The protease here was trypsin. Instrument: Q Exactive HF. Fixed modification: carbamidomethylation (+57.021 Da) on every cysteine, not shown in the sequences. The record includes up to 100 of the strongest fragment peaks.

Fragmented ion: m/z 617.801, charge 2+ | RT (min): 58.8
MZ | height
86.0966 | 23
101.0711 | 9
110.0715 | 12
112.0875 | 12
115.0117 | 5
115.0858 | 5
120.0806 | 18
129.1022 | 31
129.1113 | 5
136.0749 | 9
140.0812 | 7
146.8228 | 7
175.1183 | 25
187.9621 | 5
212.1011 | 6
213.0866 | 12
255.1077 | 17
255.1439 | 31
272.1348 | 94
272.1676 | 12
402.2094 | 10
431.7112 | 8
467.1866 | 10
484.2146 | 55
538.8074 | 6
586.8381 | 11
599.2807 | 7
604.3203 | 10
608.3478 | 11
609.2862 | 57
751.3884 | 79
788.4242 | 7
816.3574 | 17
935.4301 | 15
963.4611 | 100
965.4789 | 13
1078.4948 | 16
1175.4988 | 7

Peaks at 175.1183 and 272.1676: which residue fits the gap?
Gap 97.0493: proline (P), residue mass 97.0528.

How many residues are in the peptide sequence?
10 residues in total.

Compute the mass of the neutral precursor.
1233.587 Da. Working: subtract the proton mass 1.00728 from the m/z, then multiply by 2.

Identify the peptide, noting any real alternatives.
1. RDPDFGQFPR (prob. 99%)

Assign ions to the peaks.
963.4611 -> y(8), 272.1348 -> b(2), 751.3884 -> y(6), 609.2862 -> prec-NH3++, 484.2146 -> b(4), 255.1439 -> y(2)-NH3, 175.1183 -> y(1), 120.0806 -> imm(F), 816.3574 -> b(7), 255.1077 -> b(2)-NH3, 1078.4948 -> y(9), 272.1676 -> y(2), 213.0866 -> int DP, 112.0875 -> imm(R-NH3), 604.3203 -> y(5), 467.1866 -> b(4)-NH3, 402.2094 -> y(3)-NH3, 101.0711 -> imm(Q), 129.1113 -> a(1)

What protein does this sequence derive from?
1,4-dihydroxy-2-naphthoyl-CoA synthase (menB, A0ABN3ZE98), residues 261 to 270.

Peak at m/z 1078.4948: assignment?
The peak at m/z 1078.4948 belongs to y(9), i.e. the last 9 residues (DPDFGQFPR), charge 1+.